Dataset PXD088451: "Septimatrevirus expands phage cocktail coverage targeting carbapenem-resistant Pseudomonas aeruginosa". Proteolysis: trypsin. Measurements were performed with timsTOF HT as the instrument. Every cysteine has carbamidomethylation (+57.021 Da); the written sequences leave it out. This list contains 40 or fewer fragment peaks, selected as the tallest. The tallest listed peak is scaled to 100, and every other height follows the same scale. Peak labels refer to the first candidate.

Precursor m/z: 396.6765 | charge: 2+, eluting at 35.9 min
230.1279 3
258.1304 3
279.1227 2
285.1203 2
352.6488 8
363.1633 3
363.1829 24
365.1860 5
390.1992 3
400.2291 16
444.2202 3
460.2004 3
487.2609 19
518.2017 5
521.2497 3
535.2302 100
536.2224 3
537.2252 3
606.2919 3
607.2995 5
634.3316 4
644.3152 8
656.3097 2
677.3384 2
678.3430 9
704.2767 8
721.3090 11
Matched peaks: y3+ +GMR = 363.1829, y5+ +GD = 535.2302, y6+ +W = 721.3090, y4-H2O+ = 460.2004, y5-NH3+ = 518.2017, y6-NH3+ = 704.2767, y6-NH3++ = 352.6488, a2+ = 230.1279
Proposed sequence: AWGDGMR (confidence 0.90)
Chemical formula: C33H49N11O10S
Calculated mass: 791.3385 Da
Bond coverage: 3 of 6
Measured neutral mass: 791.338 Da
Order not fixed by the main ion series: G3-D4, G5-R7